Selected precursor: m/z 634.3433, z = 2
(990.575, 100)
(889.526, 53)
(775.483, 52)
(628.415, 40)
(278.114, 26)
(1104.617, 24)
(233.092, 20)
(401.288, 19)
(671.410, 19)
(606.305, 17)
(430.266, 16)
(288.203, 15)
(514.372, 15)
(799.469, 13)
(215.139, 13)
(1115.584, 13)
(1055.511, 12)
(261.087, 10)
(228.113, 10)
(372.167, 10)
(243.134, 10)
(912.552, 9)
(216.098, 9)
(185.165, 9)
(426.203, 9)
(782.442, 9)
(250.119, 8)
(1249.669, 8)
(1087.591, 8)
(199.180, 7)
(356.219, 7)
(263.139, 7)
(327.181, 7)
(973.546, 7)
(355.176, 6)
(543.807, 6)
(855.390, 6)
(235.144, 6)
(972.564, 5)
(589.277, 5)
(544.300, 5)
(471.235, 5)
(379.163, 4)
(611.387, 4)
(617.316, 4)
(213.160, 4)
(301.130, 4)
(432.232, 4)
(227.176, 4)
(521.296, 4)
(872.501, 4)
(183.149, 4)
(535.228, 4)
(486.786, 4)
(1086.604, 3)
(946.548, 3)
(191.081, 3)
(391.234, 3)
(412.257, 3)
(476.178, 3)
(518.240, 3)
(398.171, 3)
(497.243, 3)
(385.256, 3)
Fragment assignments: 288.203 is y2 +LR, 401.288 is y3 +L, 514.372 is y4 +L, 628.415 is y5 +N, 775.483 is y6 +F, 889.526 is y7 +N, 990.575 is y8 +T, 1104.617 is y9 +N, 278.114 is b2 +YN, 379.163 is b3 +T, 611.387 is y5-NH3, 872.501 is y7-NH3, 972.564 is y8-H2O, 973.546 is y8-NH3, 486.786 is y8-H2O²⁺, 1086.604 is y9-H2O, 1087.591 is y9-NH3, 543.807 is y9-H2O²⁺, 544.300 is y9-NH3²⁺, 261.087 is b2-NH3, 476.178 is b4-NH3, 250.119 is a2, 199.180 is int LL-CO, 216.098 is int NT, 227.176 is int LL
Plausible peptides: {"YNTNFNLLLR": "99%"}
PTMs: none | Formula: C58H90N16O16 | Theoretical neutral mass: 1266.6721 Da | Share of listed intensity explained: 59% | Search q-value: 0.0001 | Protein: Signal recognition particle subunit SRP72 (SRP72, P38688) | Location: 281-290 | Species: Saccharomyces cerevisiae | Precursor neutral mass: 1266.672 Da

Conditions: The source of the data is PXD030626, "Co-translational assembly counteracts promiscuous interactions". This sample is of Saccharomyces cerevisiae origin. Sample details: material: affinity pull-down eluate. The digesting enzyme was trypsin. The experiment used Orbitrap Fusion Lumos as its mass spectrometer. Peaks come from MaxQuant's processed lists, in which most multiply charged fragments are given as 1+.